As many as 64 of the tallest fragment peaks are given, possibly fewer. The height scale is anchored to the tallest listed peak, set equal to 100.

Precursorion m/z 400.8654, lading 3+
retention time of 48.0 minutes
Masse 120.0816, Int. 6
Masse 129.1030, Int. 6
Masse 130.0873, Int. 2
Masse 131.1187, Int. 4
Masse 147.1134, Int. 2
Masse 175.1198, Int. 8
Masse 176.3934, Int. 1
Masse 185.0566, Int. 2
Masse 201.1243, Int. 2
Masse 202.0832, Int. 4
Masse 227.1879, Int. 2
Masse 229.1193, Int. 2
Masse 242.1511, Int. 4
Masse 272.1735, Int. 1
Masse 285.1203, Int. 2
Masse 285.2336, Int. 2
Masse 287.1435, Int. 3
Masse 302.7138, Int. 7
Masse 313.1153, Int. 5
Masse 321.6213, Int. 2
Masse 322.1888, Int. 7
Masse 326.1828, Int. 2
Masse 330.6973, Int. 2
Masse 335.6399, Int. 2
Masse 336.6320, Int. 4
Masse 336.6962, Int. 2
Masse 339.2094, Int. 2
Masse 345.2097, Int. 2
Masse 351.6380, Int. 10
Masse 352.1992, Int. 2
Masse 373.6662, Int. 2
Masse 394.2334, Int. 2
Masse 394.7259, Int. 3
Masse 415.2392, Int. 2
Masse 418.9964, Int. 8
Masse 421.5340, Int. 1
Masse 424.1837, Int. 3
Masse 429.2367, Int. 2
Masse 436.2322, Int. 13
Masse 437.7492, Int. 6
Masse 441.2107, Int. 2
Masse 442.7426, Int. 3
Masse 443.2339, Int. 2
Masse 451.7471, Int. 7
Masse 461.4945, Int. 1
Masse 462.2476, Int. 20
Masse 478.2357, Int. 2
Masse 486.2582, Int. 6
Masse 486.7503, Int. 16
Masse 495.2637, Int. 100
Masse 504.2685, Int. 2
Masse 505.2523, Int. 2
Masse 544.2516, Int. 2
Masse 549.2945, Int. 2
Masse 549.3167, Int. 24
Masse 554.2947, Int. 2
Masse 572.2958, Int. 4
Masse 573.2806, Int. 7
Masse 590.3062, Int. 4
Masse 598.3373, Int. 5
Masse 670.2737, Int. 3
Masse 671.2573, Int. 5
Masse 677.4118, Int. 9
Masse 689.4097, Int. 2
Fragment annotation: 175.1198 is y1, 322.1888 is y2, 436.2322 is y3, 549.3167 is y4, 677.4118 is y5, 339.2094 is y5^2, 544.2516 is y8^2, 229.1193 is b2, 330.6973 is y5-NH3^2, 394.7259 is y6-NH3^2, 437.7492 is y7-H3PO4^2, 495.2637 is y8-H3PO4^2, 554.2947 is b5-H3PO4, 201.1243 is a2, 120.0816 is imm(F)
Candidates:
1) IDS[Phospho]QKLNFR, 99%
Elemental formula: C49H82N15O18P
Calculated mass: 1199.5700 Da
Intensity explained: 50%
Bonds covered: 7 of 8
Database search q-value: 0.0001
From protein: Microtubule-associated protein 2 (MAP2, P11137)
Residues: 1757-1765
Species: Homo sapiens
Stretches of unproven order: S3-Q4

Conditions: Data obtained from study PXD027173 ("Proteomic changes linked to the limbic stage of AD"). This sample is of Homo sapiens origin. Cryostat sections lysed in SDS/DTT, alkylated, ethanol precipitated; lysines chemically acetylated with NAS-d3 for global/acetylome, or Fe(III)-IMAC phosphopeptide enrichment; tryptic digestion; nanoLC C18 on Q Exactive HF-X, top20 or top15 DDA. Conditions of this sample: material: brain tissue, perirhinal cortex; clinical group: Alzheimer's disease (Braak stage III-IV); extract: Fe(III)-IMAC phosphopeptide enrichment. Proteins were proteolysed with trypsin. Fragmentation | HCD.